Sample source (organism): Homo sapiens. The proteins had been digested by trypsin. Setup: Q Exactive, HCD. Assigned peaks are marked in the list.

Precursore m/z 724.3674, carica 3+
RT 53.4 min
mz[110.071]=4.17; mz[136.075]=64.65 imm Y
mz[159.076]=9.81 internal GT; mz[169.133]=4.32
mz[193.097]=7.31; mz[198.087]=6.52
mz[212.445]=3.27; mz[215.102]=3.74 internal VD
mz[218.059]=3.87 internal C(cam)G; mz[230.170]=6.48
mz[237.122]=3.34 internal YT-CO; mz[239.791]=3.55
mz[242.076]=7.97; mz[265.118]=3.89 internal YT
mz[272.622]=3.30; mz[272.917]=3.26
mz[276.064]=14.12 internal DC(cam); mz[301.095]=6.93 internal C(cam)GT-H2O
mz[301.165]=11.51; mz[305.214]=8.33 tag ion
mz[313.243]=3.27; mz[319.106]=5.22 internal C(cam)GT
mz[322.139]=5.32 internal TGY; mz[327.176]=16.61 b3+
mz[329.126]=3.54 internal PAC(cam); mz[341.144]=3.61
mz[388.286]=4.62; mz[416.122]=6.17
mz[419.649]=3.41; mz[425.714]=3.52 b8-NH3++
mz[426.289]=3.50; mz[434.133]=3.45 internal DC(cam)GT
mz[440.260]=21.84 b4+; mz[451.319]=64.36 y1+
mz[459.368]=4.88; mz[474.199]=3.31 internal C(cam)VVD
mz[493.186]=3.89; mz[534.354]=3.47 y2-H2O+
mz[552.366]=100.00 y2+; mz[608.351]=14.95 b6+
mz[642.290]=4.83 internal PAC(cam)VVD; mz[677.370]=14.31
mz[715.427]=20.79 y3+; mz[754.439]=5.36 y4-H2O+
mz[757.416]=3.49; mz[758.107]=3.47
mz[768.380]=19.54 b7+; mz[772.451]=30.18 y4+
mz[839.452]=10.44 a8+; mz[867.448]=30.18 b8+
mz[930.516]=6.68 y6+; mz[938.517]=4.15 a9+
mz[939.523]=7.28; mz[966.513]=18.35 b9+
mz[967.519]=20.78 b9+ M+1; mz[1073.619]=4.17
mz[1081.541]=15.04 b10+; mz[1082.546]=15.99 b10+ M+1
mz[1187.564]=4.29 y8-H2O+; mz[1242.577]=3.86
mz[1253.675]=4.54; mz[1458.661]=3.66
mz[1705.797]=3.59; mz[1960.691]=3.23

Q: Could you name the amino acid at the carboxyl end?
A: Lysine (K)

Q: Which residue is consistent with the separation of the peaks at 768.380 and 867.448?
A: Observed difference: 99.068. Matching residue: valine (V). Residue mass: 99.068.

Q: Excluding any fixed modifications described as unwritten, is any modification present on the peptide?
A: The answer is yes: acetylation on the N-terminus, carbamidomethylation on C7, carbamidomethylation on C11 and a TMTpro tag on K17.

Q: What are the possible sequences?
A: (ac)-AGRLPAC(cam)VVDC(cam)GTGYTK(tmtpro) (firm, 99%)

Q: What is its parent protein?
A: Actin-related protein 3 (ACTR3, P61158), residues 2 to 18.

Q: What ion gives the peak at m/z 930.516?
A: The ion y6+ accounts for m/z 930.516: the last 6 residues (GTGYTK), charge 1+.